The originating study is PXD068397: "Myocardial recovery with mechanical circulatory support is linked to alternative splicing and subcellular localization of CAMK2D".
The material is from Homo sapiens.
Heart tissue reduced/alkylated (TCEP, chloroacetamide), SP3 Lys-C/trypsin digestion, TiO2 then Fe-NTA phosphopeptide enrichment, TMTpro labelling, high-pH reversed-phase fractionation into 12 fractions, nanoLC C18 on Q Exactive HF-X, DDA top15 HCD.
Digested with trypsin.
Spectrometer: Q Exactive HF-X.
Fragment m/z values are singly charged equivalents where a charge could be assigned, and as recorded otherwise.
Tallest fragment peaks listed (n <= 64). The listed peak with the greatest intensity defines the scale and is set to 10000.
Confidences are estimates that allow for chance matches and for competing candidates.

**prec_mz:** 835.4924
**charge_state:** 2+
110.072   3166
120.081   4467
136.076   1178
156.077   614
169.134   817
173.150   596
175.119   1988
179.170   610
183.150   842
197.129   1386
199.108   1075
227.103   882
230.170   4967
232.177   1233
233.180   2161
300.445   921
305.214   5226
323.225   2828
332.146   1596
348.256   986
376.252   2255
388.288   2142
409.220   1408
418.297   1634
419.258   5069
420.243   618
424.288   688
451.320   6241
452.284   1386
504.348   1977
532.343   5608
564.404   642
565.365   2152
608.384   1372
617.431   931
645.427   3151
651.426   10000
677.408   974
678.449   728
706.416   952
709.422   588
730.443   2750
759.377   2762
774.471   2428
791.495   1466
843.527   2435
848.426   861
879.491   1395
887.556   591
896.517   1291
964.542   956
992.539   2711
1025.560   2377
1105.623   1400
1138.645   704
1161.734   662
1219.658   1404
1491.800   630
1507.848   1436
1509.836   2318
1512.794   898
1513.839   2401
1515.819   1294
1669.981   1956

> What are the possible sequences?
[TMTpro]-NLIEW[Dioxidation]LNK[TMTpro] [fairly high, 90%]

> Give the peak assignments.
{"whole tag": 305.214, "b1": 419.258, "y1": 451.320, "a2": 504.348, "b2": 532.343, "y2": 565.365, "a3": 617.431, "b3": 645.427, "y3": 678.449, "b4": 774.471, "y4-NH3": 879.491, "y4": 896.517, "a5": 964.542, "b5": 992.539, "y5": 1025.560, "b6": 1105.623, "y6": 1138.645, "b7": 1219.658, "p": 1669.981}

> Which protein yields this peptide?
Carboxymethylenebutenolidase homolog (CMBL, Q96DG6), residues 236 to 243.

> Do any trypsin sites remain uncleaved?
It has none.

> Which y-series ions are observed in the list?
y1, y2, y3, y4, y5 and y6.